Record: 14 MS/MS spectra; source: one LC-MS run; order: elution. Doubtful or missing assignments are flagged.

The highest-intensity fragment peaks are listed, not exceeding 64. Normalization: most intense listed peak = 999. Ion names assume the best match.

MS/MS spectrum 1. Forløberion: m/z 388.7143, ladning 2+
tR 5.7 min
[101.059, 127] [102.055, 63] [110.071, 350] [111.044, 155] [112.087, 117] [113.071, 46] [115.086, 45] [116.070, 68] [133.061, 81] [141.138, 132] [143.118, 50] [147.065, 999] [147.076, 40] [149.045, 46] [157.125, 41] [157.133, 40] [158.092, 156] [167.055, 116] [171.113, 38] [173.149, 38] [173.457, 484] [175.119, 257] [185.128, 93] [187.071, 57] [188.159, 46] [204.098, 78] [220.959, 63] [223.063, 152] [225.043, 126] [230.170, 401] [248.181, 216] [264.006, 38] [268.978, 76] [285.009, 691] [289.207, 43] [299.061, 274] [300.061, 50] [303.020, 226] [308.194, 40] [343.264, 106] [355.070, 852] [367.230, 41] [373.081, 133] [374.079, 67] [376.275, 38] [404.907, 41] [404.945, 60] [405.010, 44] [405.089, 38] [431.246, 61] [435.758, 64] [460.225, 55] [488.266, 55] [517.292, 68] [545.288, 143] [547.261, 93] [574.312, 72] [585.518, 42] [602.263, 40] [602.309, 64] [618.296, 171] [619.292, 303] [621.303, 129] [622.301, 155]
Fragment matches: none
Interpretation: unknown

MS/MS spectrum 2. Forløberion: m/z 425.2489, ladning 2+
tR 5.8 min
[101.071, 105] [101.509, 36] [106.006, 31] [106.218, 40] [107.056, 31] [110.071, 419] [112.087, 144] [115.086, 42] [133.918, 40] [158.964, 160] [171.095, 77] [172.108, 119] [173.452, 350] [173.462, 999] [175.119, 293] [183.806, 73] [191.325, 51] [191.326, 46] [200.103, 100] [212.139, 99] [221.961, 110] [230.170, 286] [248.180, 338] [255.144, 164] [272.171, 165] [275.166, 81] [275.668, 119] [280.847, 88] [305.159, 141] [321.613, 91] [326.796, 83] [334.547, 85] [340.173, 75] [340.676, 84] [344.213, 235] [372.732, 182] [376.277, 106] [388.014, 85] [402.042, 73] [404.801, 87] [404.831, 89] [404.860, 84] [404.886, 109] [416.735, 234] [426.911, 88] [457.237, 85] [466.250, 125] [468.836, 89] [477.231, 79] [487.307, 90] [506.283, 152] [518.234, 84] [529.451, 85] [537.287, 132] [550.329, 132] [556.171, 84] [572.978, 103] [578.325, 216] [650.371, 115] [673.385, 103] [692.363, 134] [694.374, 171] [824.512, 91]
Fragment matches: none
Interpretation: none found

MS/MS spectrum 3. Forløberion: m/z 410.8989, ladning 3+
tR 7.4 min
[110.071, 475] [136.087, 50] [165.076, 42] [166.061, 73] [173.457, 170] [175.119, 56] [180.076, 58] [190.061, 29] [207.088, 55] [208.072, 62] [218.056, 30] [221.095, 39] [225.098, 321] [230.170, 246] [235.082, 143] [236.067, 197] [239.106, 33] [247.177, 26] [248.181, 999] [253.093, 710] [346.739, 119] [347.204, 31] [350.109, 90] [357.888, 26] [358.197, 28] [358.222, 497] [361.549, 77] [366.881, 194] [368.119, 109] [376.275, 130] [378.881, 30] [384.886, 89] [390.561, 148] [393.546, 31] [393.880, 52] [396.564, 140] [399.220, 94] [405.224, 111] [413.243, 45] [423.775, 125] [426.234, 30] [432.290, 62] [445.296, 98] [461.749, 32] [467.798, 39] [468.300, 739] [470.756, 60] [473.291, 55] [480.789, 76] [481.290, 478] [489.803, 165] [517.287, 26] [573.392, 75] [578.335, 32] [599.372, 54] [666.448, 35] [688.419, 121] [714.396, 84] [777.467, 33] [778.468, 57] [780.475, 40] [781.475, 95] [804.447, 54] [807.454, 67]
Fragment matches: none
Interpretation: unidentified

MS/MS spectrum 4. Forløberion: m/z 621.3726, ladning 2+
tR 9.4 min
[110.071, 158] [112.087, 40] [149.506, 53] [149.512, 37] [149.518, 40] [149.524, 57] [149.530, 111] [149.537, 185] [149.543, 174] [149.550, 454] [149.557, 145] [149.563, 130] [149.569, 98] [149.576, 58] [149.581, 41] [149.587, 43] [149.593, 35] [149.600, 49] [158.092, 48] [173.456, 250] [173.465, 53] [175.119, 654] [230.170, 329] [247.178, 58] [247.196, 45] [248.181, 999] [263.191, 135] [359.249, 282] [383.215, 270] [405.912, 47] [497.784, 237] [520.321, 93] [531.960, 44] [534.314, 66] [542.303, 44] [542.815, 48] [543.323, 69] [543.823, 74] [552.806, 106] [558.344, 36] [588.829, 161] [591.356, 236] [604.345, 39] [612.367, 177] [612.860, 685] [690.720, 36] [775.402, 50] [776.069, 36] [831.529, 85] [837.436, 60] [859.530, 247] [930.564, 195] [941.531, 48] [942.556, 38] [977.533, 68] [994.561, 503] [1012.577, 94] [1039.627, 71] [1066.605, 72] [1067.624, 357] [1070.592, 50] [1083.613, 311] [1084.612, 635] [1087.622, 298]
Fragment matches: none
Interpretation: unknown

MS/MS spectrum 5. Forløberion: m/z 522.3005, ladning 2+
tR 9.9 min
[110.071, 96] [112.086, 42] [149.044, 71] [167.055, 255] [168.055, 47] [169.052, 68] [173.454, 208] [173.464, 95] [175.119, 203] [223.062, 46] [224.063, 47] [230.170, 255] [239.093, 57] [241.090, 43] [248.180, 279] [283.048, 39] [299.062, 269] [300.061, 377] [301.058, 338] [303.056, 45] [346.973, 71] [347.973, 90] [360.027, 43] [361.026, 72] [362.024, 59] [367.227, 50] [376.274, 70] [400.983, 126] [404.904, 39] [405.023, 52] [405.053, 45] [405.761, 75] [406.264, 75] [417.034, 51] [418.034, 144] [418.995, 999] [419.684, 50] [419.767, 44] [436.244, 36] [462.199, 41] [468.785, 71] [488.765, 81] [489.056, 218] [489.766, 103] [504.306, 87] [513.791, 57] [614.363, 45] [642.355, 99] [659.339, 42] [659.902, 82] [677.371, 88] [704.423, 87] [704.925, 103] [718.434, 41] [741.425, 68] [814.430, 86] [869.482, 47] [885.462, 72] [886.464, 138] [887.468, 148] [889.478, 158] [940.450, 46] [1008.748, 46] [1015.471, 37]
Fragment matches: none
Interpretation: unassigned

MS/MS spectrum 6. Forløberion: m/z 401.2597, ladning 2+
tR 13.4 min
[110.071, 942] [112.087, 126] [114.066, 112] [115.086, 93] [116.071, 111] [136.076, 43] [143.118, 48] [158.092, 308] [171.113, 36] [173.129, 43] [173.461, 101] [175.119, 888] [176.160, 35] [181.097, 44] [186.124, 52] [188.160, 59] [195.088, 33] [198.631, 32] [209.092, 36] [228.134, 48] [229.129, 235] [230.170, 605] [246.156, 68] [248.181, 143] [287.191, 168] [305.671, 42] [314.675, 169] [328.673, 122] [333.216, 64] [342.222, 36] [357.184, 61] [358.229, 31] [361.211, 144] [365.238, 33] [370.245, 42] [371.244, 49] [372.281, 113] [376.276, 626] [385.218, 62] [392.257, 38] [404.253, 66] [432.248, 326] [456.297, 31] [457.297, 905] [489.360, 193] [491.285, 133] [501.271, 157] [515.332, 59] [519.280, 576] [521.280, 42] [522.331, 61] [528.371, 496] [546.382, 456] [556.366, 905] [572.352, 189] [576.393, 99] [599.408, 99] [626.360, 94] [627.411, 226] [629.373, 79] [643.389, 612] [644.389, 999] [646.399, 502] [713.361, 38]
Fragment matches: none
Interpretation: unknown

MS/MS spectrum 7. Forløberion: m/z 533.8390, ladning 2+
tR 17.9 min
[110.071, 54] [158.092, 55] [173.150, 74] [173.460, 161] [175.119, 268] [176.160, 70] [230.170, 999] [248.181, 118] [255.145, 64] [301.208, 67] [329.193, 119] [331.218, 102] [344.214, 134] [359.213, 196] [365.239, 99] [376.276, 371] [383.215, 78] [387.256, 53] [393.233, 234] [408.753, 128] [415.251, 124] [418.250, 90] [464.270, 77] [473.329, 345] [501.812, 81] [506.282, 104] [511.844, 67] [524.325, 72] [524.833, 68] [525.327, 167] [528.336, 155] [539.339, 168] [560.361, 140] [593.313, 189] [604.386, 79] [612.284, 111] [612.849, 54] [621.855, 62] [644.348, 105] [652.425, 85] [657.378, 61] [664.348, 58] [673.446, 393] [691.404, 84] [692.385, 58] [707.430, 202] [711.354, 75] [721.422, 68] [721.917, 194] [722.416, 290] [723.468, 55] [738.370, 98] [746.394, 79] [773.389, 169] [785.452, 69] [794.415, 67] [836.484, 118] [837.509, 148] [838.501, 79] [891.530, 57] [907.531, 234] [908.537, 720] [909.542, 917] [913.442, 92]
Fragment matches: none
Interpretation: unknown
A peptide near this m/z would explain some peaks: (+229.16)-TSPEELVNDHAR (3+, m/z 532.95): y1 175.119, y3 383.215, b2 418.250, y5 612.284, b4 644.348, y6 711.354, b5 773.389

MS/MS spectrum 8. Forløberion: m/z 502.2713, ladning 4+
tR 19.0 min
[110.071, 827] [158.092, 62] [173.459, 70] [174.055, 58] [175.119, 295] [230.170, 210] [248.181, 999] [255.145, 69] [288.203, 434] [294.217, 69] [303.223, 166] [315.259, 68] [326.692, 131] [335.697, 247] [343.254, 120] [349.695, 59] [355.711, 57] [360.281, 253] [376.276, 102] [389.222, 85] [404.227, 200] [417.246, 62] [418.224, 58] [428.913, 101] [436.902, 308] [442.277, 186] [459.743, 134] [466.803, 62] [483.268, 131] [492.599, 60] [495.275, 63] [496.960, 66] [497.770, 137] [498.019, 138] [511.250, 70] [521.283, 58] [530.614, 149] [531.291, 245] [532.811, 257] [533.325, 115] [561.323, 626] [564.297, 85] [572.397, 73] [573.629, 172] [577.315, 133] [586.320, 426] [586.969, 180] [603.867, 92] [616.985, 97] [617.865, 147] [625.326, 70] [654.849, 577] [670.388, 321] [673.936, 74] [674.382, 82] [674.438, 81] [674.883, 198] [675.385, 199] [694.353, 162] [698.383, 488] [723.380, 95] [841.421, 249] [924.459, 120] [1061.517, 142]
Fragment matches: none
Interpretation: no reliable match

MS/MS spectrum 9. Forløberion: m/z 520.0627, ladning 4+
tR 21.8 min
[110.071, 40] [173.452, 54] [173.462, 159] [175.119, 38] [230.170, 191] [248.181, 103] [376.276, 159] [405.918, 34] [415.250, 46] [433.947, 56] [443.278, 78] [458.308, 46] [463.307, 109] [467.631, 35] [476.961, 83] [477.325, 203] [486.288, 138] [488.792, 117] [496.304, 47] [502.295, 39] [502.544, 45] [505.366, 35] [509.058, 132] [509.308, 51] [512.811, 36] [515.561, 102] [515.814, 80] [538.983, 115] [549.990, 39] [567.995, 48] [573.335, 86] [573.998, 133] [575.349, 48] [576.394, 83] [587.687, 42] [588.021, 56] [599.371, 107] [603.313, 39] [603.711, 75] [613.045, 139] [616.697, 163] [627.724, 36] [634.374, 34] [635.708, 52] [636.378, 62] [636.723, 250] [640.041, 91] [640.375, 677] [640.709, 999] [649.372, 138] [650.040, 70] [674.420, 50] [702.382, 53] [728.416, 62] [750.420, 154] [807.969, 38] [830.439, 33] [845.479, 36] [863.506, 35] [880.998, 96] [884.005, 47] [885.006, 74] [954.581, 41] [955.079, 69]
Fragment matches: none
Interpretation: unassigned

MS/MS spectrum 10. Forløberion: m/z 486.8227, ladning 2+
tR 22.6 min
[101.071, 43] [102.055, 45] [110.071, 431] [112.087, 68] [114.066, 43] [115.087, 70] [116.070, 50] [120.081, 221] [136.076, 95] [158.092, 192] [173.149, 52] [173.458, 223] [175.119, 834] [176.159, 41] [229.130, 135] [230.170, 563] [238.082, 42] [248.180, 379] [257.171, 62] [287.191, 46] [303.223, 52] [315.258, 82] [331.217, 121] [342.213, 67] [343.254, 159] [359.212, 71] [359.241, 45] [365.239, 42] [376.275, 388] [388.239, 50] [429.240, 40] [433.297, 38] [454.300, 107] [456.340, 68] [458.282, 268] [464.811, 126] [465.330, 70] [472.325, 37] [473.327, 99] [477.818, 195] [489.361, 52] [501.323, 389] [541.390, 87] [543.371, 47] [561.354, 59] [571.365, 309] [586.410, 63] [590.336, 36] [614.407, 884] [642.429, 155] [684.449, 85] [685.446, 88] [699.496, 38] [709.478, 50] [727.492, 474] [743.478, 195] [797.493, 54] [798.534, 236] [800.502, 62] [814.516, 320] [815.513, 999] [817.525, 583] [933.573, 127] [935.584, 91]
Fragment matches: {"y1 +R": 175.119, "y3 +IA": 359.241, "y4 +I": 472.325, "y6 +VA": 642.429, "b1 +(+229.16)-T": 331.217, "b3 +VA": 501.323, "b4 +I": 614.407, "b5 +I": 727.492, "b6 +A": 798.534, "y1-NH3": 158.092, "y2-NH3": 229.130, "y3-NH3": 342.213, "b5-H2O": 709.478, "a1": 303.223, "a3": 473.327, "a4": 586.410, "a5": 699.496, "p-H2O^2": 477.818, "R-NH3 immonium": 112.087, "tag ion": 230.170}
Interpretation: (+229.16)-TVAIIAR
ID confidence: 85%

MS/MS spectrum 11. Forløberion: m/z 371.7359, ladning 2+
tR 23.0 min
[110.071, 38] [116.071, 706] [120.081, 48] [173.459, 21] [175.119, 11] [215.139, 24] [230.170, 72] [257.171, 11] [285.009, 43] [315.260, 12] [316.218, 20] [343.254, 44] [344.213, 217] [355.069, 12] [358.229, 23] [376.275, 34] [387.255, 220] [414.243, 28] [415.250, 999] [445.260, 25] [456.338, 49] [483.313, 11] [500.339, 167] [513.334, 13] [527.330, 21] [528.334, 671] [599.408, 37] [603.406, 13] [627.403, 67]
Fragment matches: none
Interpretation: no peptide assigned

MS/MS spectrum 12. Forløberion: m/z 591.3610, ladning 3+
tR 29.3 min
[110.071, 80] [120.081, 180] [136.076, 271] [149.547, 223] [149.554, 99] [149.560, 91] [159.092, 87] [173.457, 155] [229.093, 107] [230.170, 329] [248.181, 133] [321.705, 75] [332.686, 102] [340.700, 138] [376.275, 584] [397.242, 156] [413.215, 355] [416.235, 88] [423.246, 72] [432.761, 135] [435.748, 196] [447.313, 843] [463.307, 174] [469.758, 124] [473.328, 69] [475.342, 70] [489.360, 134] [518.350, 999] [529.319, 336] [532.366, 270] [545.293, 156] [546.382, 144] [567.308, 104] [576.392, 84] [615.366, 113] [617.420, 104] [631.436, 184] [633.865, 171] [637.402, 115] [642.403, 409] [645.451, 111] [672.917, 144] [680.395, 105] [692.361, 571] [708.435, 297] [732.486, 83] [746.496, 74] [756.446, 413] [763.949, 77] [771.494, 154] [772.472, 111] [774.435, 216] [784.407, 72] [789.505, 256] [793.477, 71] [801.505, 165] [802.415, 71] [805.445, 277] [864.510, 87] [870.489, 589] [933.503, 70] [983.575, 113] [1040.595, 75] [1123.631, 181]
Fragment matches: none
Interpretation: none found

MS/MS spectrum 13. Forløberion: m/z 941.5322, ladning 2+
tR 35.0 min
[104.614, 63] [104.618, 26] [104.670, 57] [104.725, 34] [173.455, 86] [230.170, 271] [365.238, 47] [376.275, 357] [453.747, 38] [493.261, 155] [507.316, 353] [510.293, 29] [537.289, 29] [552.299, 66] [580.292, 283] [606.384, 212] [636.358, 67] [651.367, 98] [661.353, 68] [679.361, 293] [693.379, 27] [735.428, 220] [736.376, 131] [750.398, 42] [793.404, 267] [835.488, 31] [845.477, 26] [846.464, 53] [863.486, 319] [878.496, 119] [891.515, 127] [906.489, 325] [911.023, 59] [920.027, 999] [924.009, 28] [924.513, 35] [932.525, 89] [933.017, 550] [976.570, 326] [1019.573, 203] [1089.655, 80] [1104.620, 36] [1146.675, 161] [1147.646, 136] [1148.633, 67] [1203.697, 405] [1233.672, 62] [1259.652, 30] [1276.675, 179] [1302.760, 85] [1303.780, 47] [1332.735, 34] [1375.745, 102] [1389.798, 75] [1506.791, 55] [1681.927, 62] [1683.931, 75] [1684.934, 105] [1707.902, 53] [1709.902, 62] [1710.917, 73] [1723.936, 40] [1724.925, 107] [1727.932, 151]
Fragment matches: none
Interpretation: no confident match

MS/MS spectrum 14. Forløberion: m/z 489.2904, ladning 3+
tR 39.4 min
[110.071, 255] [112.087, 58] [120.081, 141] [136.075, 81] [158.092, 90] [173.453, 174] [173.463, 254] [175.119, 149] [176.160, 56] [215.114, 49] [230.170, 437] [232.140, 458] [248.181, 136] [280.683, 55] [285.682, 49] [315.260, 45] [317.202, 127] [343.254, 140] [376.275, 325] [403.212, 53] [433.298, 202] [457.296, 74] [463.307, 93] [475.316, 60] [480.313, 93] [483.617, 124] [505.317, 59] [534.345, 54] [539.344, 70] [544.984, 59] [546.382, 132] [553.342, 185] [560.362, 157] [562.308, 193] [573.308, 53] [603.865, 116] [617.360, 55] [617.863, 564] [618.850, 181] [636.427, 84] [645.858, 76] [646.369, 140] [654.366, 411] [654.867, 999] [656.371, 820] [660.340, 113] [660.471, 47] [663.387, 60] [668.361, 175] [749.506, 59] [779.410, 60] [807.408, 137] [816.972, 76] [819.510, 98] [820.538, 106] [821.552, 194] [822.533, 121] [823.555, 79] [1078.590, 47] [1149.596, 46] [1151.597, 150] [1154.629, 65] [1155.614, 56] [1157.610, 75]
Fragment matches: none
Interpretation: no confident match

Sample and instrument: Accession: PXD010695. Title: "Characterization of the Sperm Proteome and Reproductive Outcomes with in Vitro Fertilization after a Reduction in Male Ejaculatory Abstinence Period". Origin (species): Homo sapiens. The sample: material: sperm from semen; clinical group: normal. Protease: trypsin. The spectra come from Orbitrap Fusion, and fragmentation was by HCD.